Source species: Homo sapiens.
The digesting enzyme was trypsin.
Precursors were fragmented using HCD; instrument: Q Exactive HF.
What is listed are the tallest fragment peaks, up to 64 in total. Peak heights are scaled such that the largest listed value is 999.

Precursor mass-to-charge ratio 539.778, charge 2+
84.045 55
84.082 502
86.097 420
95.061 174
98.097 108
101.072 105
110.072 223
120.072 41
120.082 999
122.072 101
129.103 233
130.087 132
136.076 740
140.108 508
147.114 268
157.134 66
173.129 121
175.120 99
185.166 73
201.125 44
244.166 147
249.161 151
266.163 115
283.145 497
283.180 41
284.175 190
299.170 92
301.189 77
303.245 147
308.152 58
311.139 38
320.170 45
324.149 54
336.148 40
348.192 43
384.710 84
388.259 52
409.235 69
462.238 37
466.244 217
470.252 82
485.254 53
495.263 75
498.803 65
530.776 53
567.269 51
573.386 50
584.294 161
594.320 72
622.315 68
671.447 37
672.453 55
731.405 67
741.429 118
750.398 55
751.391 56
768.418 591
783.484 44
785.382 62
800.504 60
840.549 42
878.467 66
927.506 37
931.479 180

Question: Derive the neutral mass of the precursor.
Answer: The m/z less the proton mass (1.00728), all multiplied by 2, is 1077.541 Da.

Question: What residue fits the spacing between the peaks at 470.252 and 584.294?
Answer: Measured gap 114.042 versus residue mass 114.043: a match to asparagine (N).

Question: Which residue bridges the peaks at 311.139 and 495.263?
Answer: It works out to 184.124, which fits lysine (K) with propionylation (residue mass 184.121).

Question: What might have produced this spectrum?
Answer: FYK(prop)NWHK
Match confidence: 0.90

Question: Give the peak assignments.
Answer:
84.082: Imm-K-NH3
110.072: Imm-H
120.082: Imm-F
129.103: y1-H2O
130.087: y1-NH3
136.076: Imm-Y
147.114: y1
266.163: y2-H2O
283.145: a2
284.175: y2
299.170: internal-K(prop)N
311.139: b2
324.149: internal-WH
348.192: internal-YK(prop)
384.710: y5 2+
462.238: internal-YK(prop)N
466.244: y6 2+
470.252: y3
485.254: internal-K(prop)NW
495.263: b3
530.776: prec-H2O 2+
567.269: y4-NH3
584.294: y4
622.315: internal-K(prop)NWH
751.391: y5-NH3
768.418: y5
931.479: y6

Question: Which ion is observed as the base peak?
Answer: m/z 120.082 is labelled Imm-F, which refers to the immonium ion of phenylalanine.

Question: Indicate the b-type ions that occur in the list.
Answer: b2 and b3.